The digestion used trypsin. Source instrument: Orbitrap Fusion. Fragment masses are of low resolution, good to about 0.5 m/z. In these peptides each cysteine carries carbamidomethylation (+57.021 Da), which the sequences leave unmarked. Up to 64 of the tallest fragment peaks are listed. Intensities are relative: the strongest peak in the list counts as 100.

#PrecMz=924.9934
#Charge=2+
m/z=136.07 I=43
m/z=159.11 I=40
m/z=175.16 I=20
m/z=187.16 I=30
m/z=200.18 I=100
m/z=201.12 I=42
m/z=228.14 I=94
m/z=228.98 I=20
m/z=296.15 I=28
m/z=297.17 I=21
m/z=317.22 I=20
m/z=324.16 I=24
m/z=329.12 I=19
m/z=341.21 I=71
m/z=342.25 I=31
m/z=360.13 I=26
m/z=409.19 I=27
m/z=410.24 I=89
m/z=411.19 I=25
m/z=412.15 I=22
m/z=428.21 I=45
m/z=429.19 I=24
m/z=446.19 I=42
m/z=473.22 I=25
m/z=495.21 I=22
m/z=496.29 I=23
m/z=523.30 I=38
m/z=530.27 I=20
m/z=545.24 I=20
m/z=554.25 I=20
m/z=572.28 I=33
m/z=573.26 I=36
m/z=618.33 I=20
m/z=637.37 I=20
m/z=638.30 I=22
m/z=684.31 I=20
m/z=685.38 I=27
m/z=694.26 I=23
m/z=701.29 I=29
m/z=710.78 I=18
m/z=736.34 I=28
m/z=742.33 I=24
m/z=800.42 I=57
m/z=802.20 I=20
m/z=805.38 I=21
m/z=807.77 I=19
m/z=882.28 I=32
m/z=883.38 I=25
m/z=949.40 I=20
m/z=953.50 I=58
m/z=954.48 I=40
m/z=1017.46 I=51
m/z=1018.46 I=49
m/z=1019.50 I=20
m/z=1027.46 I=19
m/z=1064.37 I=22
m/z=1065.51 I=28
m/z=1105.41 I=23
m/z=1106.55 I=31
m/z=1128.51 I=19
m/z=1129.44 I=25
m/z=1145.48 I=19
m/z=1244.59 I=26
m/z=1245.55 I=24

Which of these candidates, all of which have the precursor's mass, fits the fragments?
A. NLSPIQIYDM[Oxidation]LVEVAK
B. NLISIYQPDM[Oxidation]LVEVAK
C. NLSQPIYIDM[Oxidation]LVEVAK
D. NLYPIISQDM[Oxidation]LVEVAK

B fits best. Looking at matched b and y ions, we get 6 for A, 10 for B, 5 for C and 5 for D.

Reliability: very high, 99%
Ions assigned: 317.22 is y3, 446.19 is y4, 545.24 is y5, 805.38 is y7, 1017.46 is y9, 1145.48 is y10, 573.26 is y10^2, 228.14 is b2, 341.21 is b3, 428.21 is b4, 1128.51 is y10-NH3, 324.16 is b3-NH3, 410.24 is b4-H2O, 523.30 is b5-H2O, 1027.46 is b9-NH3, 200.18 is a2 or y2-H2O, 136.07 is Imm-Y